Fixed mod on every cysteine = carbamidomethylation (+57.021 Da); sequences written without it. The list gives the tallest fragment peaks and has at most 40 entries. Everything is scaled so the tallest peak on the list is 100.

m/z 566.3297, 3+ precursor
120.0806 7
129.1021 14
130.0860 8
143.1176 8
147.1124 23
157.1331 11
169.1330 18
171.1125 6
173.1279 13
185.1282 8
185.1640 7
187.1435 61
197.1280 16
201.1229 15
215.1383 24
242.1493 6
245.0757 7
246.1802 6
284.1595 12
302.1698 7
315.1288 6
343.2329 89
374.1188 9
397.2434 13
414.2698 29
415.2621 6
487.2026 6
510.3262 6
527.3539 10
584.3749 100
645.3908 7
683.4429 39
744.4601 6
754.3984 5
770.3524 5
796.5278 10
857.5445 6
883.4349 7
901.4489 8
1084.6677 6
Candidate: TLSLLDEELVGLAPVK, probability 0.99
PTMs: none
Molecular formula: C77H133N17O25
Theoretical neutral mass: 1695.9659 Da
Matched intensity: 89%
Bonds covered: 10 of 15
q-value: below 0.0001
Source protein: Rubisco expression protein (cbbX, A0A6B9XT36)
Location: 20-35
Residues the ladder does not order: T1-L2, L4-E8
Peak assignments: 129.1021 (y1-H2O); 130.0860 (y1-NH3); 143.1176 (GL-CO internal); 147.1124 (y1); 157.1331 (LA-CO internal); 171.1125 (GL internal); 173.1279 (LS-CO internal); 185.1282 (LA internal); 187.1435 (a2); 197.1280 (b2-H2O); 201.1229 (LS internal); 215.1383 (b2); 242.1493 (GLA internal); 245.0757 (DE internal); 246.1802 (y2); 284.1595 (b3-H2O); 302.1698 (b3); 343.2329 (y3); 374.1188 (DEE internal); 397.2434 (b4-H2O); 414.2698 (y4); 487.2026 (LDEE internal); 510.3262 (b5-H2O); 527.3539 (y5); 584.3749 (y6); 683.4429 (y7); 754.3984 (b7-H2O); 796.5278 (y8); 883.4349 (b8-H2O); 901.4489 (b8)

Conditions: Species of origin: Phaeodactylum tricornutum. Experimental condition: material: cells. The sample was digested using trypsin. The spectra were recorded on Q Exactive Plus.